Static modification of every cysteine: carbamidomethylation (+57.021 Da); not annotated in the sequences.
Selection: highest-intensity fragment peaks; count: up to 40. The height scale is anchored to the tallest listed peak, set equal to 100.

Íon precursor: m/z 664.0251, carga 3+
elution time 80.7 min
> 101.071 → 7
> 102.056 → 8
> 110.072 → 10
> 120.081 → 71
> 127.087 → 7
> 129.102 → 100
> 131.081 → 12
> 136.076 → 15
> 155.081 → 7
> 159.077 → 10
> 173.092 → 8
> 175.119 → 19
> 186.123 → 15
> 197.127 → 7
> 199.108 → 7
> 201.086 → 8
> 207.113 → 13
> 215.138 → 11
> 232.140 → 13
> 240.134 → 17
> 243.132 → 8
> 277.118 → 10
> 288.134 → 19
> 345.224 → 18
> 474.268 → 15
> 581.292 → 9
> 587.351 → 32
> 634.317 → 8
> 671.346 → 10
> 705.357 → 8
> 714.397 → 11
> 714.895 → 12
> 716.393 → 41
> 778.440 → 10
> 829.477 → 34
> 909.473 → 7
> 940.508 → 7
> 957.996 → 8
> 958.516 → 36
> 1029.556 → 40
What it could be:
1. ASFEKAAAGKAELELELGR, very strong, 99%
Theoretical neutral mass: 1989.0531 Da
Mass error: +0.2 ppm
Bond coverage: 14 of 18
Organism: Homo sapiens
Observed mass: 1989.053 Da
Order not shown by the fragments: A1-S2, F3-E4, A8-K10
Assignments: 102.056 (imm E), 120.081 (imm F), 131.081 (a2), 159.077 (b2), 173.092 (AE-CO internal), 175.119 (y1), 186.123 (GK internal), 201.086 (AE internal), 215.138 (EL-CO internal), 232.140 (y2), 243.132 (EL internal), 277.118 (FE internal), 288.134 (b3-H2O), 345.224 (y3), 474.268 (y4), 581.292 (b12++), 587.351 (y5), 634.317 (b6), 705.357 (b7), 714.397 (y14++), 714.895 (y14++ M+1), 716.393 (y6), 778.440 (y15++), 829.477 (y7), 940.508 (y8-H2O), 958.516 (y8), 1029.556 (y9)

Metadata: The biological material was derived from Homo sapiens. The study maps proteome changes in primary human peripheral blood mononuclear cells upon inflammatory stimulation and subsequent dexamethasone treatment. This dataset holds the nuclear protein fraction of untreated control cells from three donors, each split into four fractions and measured twice. Recorded for this sample: material: peripheral blood mononuclear cells; treatment: untreated control; extract: nuclear proteins; method: Q Exactive LC-MS/MS. Peptides were generated by digestion with trypsin. The spectra were recorded with HCD fragmentation.